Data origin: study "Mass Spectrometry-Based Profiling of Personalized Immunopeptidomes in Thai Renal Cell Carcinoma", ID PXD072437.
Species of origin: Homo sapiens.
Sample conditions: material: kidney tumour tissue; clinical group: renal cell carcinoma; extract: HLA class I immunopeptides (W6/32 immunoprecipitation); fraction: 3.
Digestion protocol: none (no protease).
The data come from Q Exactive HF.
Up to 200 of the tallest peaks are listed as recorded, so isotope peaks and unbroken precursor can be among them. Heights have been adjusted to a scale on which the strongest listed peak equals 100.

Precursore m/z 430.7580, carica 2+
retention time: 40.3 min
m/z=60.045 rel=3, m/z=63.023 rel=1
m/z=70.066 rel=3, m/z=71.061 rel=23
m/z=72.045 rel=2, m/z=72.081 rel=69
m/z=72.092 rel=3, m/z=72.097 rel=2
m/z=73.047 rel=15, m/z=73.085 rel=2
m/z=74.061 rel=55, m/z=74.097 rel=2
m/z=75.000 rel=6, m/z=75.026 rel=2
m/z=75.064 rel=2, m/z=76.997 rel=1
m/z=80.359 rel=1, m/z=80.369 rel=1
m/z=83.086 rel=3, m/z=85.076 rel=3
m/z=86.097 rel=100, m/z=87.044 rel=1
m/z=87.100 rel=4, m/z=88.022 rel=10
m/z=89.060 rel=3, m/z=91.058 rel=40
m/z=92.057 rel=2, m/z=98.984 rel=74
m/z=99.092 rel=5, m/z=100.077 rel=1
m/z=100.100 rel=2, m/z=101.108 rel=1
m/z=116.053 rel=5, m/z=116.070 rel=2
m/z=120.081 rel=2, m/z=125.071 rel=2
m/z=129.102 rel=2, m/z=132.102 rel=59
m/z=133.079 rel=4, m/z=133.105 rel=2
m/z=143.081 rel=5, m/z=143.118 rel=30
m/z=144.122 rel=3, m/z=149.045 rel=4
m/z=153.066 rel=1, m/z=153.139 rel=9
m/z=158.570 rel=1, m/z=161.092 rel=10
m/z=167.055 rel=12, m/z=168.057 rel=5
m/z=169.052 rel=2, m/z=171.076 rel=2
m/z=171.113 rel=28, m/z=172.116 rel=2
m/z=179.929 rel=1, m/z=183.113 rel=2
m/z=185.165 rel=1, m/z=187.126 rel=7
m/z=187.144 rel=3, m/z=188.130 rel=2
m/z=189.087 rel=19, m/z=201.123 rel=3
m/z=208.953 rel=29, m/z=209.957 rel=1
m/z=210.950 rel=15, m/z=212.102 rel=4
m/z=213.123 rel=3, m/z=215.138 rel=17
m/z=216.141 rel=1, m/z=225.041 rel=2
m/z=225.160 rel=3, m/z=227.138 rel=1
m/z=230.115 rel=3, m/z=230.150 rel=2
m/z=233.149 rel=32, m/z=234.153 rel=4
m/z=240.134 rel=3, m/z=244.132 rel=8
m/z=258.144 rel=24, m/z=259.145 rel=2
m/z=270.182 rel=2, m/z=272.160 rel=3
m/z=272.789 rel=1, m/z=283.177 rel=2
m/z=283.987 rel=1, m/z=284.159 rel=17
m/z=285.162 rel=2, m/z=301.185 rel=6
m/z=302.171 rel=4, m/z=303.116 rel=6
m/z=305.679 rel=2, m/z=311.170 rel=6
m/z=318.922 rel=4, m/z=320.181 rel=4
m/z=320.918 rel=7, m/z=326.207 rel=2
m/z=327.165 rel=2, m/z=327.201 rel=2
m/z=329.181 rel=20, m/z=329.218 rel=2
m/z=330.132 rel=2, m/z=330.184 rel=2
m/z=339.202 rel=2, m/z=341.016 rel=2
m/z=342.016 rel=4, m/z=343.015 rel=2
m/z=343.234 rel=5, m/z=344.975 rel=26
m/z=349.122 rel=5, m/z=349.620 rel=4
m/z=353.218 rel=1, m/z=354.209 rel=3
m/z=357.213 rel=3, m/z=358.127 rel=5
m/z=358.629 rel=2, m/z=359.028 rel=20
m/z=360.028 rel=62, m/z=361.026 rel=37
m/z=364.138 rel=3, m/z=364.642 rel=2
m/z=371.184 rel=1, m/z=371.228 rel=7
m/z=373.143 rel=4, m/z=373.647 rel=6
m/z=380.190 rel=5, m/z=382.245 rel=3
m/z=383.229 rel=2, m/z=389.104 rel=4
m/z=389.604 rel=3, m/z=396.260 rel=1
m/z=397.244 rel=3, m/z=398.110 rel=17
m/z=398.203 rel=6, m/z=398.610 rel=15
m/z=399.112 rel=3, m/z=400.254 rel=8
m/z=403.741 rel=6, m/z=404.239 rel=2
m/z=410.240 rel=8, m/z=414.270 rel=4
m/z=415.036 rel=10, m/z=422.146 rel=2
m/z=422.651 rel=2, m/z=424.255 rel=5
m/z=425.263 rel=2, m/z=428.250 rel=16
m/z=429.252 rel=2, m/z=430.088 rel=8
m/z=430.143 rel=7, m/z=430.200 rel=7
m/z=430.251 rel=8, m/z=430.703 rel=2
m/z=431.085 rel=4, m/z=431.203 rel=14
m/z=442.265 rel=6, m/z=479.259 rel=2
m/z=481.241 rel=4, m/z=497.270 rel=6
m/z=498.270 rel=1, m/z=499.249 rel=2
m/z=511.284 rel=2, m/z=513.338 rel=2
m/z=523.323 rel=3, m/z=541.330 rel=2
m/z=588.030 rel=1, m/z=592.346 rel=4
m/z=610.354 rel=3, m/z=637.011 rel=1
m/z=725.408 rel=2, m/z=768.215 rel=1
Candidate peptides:
1) VATGVISTL	very high, 99%
PTMs: none | Elemental formula: C38H69N9O13 | Monoisotopic mass: 859.5015 Da | Share of listed intensity explained: 40% | Cleavages seen: 7 of 8 | Species: Homo sapiens | Observed mass: 859.501 Da
Labelled peaks:
* 60.045 = S immonium
* 72.081 = V immonium
* 74.061 = T immonium
* 86.097 = L/I immonium
* 87.100 = L/I immonium iso1
* 132.102 = y1
* 133.105 = y1 iso1
* 143.118 = a2
* 144.122 = a2 iso1
* 171.113 = b2
* 172.116 = b2 iso1
* 212.102 = int(ATG-H2O)
* 215.138 = y2-H2O
* 216.141 = y2-H2O iso1
* 230.115 = int(ATG)
* 233.149 = y2
* 234.153 = y2 iso1
* 240.134 = int(TGV-H2O)
* 258.144 = int(TGV)
* 259.145 = int(TGV) iso1
* 270.182 = int(GVI)
* 272.160 = b3
* 301.185 = a4
* 302.171 = y3-H2O
* 311.170 = b4-H2O
* 320.181 = y3
* 329.181 = b4
* 330.184 = b4 iso1
* 357.213 = int(GVIS)
* 371.228 = int(TGVI)
* 400.254 = a5
* 410.240 = b5-H2O
* 428.250 = b5
* 429.252 = b5 iso1
* 513.338 = a6
* 523.323 = b6-H2O
* 541.330 = b6
* 610.354 = b7-H2O